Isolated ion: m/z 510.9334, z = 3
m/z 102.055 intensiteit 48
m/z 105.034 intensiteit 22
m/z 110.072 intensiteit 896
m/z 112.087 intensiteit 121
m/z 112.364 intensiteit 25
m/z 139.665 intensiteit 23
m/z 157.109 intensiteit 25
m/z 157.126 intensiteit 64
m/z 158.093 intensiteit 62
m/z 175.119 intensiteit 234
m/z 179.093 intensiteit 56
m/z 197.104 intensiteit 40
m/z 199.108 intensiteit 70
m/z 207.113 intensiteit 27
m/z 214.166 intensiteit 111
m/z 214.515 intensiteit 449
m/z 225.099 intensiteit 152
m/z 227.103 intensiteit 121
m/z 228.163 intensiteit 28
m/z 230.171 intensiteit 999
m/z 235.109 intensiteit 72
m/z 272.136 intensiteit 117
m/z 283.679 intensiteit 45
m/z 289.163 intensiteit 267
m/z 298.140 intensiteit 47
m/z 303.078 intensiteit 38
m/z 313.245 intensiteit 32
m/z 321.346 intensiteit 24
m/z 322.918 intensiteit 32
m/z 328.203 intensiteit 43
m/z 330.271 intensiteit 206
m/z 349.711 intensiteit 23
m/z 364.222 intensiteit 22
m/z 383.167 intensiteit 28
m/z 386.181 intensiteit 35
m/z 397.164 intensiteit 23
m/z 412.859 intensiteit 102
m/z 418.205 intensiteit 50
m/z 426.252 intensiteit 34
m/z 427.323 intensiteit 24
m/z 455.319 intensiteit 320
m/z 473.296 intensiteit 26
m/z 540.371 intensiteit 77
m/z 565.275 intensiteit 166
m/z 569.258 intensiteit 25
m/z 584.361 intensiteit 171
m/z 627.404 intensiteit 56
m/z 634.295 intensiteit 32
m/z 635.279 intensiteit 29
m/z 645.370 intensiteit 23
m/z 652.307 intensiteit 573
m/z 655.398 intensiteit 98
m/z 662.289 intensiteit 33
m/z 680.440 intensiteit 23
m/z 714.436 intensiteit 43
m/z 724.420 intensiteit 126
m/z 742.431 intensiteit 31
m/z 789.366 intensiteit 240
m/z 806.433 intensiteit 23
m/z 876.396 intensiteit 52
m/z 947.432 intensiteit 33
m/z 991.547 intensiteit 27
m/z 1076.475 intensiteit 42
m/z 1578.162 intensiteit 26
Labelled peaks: 175.119 -> y1, 289.163 -> y2, 418.205 -> y3, 565.275 -> y4, 652.307 -> y5, 789.366 -> y6, 876.396 -> y7, 947.432 -> y8, 1076.475 -> y9, 455.319 -> b2, 228.163 -> b2^2, 584.361 -> b3, 655.398 -> b4, 328.203 -> b4^2, 742.431 -> b5, 157.109 -> y1-H2O, 158.093 -> y1-NH3, 272.136 -> y2-NH3, 634.295 -> y5-H2O, 635.279 -> y5-NH3, 386.181 -> y6-H2O^2, 283.679 -> b3-H2O^2, 724.420 -> b5-H2O, 330.271 -> a1, 427.323 -> a2, 627.404 -> a4, 714.436 -> a5, 197.104 -> int. SH-CO, 199.108 -> int. PE-CO, 207.113 -> int. SF-CO, 225.099 -> int. SH, 227.103 -> int. PE, 235.109 -> int. SF, 298.140 -> int. PEA, 383.167 -> int. ASHS, 102.055 -> Imm-E, 110.072 -> Imm-H, 112.087 -> Imm-R-NH3, 230.171 -> cleaved tag
Call: K(tmt)PEASHSFENR
P(correct): 95%
Modified residues: a TMT 6/10/11-plex tag on K1 | Theoretical neutral mass: 1529.7789 Da | Intensity explained: 81% | Bond coverage: 9 of 10 | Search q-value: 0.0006 | Organism: Homo sapiens | Stretches of unproven order: K1-P2

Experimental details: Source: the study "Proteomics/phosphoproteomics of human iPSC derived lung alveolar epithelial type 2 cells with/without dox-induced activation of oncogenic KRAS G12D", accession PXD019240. Derived from Homo sapiens. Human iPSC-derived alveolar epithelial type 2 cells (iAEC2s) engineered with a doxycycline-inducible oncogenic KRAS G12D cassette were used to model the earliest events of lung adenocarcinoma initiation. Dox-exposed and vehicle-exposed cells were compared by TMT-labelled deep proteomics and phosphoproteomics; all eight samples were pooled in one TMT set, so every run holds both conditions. Recorded for this sample: strain: iPSC line with NKX2-1 GFP and SFTPC tdTomato reporters; material: iPSC-derived alveolar epithelial type 2 cells; genotype: doxycycline-inducible KRAS G12D in AAVS1; extract: whole proteome; tmt mix: doxycycline vs vehicle. The protein sample was treated with trypsin for digestion. Instrument for these spectra: Q Exactive HF-X. Multiply charged fragments may be listed at their singly charged m/z, since the data were charge-deconvoluted.